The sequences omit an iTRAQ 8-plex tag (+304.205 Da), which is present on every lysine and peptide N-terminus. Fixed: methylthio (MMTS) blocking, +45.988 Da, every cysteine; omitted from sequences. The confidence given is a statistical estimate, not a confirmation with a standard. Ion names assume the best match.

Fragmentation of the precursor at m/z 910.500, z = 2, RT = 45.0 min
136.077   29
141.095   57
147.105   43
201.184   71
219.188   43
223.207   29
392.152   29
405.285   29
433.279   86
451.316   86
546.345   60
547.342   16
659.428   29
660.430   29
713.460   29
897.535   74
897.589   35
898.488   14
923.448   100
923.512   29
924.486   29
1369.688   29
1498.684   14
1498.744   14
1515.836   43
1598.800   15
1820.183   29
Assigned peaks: 451.316 is y1 | 713.460 is y3 | 897.535 is y5 | 433.279 is b1 | 546.345 is b2 | 659.428 is b3 | 923.448 is b5 | 1369.688 is b9 | 136.077 is imm. Y
Candidate: QLICDPSYVK (confidence 99%)
Calculated mass: 1818.9833 Da
Bonds covered: 6 of 9
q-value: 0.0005
Protein: Rab GDP dissociation inhibitor beta (GDI2, P50395)

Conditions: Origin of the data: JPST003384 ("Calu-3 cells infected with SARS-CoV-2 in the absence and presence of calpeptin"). The sample material stems from Homo sapiens. Sample conditions: strain: Calu-3; material: cells. For digestion, trypsin was used. Mass spectrometer used: TripleTOF 5600.